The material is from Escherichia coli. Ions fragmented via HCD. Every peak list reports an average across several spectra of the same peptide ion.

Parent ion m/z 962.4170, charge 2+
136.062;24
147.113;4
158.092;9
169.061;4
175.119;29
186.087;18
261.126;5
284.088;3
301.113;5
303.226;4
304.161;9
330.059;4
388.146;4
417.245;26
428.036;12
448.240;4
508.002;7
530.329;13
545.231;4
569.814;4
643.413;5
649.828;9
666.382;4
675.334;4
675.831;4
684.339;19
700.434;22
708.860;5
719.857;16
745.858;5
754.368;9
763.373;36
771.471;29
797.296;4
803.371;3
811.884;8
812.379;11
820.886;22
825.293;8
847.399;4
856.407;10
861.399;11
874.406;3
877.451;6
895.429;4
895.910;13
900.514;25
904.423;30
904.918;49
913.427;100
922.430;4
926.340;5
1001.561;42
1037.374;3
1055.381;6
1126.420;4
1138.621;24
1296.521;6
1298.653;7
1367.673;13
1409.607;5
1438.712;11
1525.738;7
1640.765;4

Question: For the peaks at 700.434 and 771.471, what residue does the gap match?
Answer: With a residue mass of 71.037, alanine (A) matches the gap of 71.037.

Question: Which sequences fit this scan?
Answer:
1. NADSAS(ph)C(cam)HTEAGLILER | 99%

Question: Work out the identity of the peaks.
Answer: 175.119 y1, 304.161 y2, 417.245 y3, 530.329 y4, 643.413 y5, 700.434 y6, 771.471 y7, 900.514 y8, 1001.561 y9, 1138.621 y10, 569.814 y10 2+, 1298.653 y11, 649.828 y11 2+, 186.087 b2, 301.113 b3, 388.146 b4, 1367.673 y12-H3PO4, 684.339 y12-H3PO4 2+, 1438.712 y13-H3PO4, 719.857 y13-H3PO4 2+, 1525.738 y14-H3PO4, 763.373 y14-H3PO4 2+, 1640.765 y15-H3PO4, 820.886 y15-H3PO4 2+, 856.407 y16-H3PO4 2+, 169.061 b2-NH3, 284.088 b3-NH3, 825.293 b8-H3PO4, 926.340 b9-H3PO4, 1055.381 b10-H3PO4, 1126.420 b11-H3PO4, 1296.521 b13-H3PO4, 1409.607 b14-H3PO4, 158.092 a2, 913.427 precursor-H3PO4 2+

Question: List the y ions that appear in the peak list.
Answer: y1, y2, y3, y4, y5, y6, y7, y8, y9, y10 and y11.

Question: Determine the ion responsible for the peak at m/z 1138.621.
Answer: You are looking at y10 at m/z 1138.621, which corresponds to the last 10 residues (HTEAGLILER), charge 1+.